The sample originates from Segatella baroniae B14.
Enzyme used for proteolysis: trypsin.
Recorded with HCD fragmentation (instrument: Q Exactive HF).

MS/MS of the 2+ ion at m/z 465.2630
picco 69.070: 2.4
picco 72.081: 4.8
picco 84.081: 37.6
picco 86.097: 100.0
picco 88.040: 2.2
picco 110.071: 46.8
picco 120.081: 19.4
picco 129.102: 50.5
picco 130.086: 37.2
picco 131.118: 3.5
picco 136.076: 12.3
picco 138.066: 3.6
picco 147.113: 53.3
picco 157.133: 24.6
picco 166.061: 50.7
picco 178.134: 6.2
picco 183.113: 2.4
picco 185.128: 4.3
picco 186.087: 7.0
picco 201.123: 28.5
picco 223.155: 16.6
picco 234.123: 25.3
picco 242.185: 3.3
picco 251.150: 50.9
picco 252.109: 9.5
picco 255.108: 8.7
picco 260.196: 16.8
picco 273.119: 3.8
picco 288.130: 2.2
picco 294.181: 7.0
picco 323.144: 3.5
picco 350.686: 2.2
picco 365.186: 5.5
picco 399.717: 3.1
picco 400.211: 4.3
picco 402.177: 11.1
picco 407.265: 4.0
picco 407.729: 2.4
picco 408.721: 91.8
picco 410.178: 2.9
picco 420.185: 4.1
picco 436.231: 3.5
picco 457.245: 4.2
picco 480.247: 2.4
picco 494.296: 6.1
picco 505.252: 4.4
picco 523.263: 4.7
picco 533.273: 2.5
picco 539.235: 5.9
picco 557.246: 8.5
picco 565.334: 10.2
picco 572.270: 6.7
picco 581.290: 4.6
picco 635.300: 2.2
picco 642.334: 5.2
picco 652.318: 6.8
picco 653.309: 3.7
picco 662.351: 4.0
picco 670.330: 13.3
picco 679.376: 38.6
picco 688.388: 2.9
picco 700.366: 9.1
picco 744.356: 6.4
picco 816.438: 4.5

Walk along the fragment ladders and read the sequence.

The precursor, m/z 465.2630 with charge state 2+, has neutral mass 928.511 Da.

Starting from water plus a proton (19.018), the y series reads from the C-terminus:
y1 147.113: +128.095 = K
y2 260.196: +113.083 = L/I
y3 407.265: +147.069 = F
y4 494.296: +87.031 = S
y5 565.334: +71.038 = A
y6 679.376: +114.042 = N
y7 816.438: +137.062 = H
Last y -> MH+ (whole peptide): 113.08 = L/I

Starting from a proton (1.007), the b series reads from the N-terminus:
b2 251.150: +250.143 = a gap (could be H + L/I, in either order)
b4 436.231: +185.081 = a gap (could be A + N, or G + Q, in either order)
b5 523.263: +87.032 = S
b6 670.330: +147.067 = F
From the final b ion to the full peptide (MH+, water subtracted): 241.18 = a gap (could be K + L/I, in either order)

This spectrum was matched to IHNASFLK, which has a computed mass of 928.513 Da. These steps cannot tell L from I.

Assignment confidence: secure
Fragment assignments:
147.113 y1 +K
260.196 y2 +L
407.265 y3 +F
494.296 y4 +S
565.334 y5 +A
679.376 y6 +N
816.438 y7 +H
408.721 y7²⁺
251.150 b2 +IH
436.231 b4 +NA
523.263 b5 +S
670.330 b6 +F
129.102 y1-H2O
130.086 y1-NH3
242.185 y2-H2O
662.351 y6-NH3
399.717 y7-H2O²⁺
400.211 y7-NH3²⁺
505.252 b5-H2O
652.318 b6-H2O
653.309 b6-NH3
223.155 a2
642.334 a6
186.087 int. NA
252.109 int. HN
255.108 int. NAS-H2O
273.119 int. NAS
323.144 int. HNA
410.178 int. HNAS
420.185 int. NASF
84.081 imm K-NH3
86.097 imm L/I
110.071 imm H
120.081 imm F